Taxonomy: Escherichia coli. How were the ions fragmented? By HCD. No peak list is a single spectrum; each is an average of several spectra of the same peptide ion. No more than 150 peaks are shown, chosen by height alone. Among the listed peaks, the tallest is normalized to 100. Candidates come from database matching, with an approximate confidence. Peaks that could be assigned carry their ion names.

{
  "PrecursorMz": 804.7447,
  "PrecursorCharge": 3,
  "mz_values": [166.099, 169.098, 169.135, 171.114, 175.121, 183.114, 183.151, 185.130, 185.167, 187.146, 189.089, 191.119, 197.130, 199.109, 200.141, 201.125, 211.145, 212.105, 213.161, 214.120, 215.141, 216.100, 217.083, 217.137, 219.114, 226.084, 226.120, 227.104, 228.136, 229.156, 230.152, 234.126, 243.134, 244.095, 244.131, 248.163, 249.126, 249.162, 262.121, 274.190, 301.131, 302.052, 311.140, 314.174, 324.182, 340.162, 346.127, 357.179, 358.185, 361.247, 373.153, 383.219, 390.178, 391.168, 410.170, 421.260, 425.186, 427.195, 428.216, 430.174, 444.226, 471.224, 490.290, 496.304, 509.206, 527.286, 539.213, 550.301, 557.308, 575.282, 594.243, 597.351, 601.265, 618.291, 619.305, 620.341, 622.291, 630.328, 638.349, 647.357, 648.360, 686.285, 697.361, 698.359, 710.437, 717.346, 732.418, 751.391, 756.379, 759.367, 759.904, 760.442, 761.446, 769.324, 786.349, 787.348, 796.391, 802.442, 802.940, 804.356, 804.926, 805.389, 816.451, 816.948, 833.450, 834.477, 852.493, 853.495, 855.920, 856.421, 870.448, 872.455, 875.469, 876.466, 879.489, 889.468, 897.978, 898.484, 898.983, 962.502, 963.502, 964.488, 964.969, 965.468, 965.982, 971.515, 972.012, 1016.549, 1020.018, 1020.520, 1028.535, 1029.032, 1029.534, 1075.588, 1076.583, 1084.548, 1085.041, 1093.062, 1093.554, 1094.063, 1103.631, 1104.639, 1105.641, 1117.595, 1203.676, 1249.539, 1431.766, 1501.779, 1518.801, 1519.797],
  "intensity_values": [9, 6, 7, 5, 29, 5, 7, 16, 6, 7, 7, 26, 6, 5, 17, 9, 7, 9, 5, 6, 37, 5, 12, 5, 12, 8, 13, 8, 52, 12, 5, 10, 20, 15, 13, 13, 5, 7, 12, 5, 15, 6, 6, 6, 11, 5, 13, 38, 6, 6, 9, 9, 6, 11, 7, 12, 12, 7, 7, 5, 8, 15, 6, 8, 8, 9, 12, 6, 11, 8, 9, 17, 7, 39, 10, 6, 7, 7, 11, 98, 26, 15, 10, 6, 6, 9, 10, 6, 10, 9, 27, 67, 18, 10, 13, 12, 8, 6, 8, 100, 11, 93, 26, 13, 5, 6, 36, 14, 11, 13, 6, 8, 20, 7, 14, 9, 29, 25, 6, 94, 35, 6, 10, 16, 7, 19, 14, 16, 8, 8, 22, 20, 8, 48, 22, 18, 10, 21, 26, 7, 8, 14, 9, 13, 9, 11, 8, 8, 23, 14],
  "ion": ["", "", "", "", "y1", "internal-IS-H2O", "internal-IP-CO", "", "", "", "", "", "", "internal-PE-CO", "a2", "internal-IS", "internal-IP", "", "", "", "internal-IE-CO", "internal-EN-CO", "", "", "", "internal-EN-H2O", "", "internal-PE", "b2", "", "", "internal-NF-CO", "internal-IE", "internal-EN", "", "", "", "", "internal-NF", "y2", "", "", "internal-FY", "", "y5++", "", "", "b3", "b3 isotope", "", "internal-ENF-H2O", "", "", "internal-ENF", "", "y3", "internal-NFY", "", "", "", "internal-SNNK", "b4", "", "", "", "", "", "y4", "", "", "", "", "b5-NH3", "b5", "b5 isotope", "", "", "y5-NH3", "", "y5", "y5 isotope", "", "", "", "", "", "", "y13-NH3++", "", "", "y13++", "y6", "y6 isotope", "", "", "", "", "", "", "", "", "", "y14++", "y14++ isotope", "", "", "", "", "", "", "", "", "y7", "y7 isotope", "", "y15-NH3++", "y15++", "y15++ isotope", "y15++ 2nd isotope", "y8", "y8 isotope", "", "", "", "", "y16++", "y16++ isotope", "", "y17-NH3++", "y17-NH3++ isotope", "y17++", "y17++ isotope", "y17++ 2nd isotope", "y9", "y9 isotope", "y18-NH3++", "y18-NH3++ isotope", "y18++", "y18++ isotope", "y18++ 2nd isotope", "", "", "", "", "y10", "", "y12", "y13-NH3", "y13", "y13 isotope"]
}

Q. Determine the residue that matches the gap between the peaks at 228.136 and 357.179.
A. The gap amounts to 129.043; the matching residue is glutamate (E) at residue mass 129.043.

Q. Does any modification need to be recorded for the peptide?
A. Yes, it is modified: carbamylation on the N-terminus.

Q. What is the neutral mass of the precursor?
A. The value is 2411.212 Da, the product of (m/z − 1.00728) and 3.

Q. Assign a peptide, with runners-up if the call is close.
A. [+43.0058]-AIENFYISNNKISDIPEFVR (prob. 99%)

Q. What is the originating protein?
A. Aspartate ammonia-lyase (aspA, P0AC38), residues 30 to 49.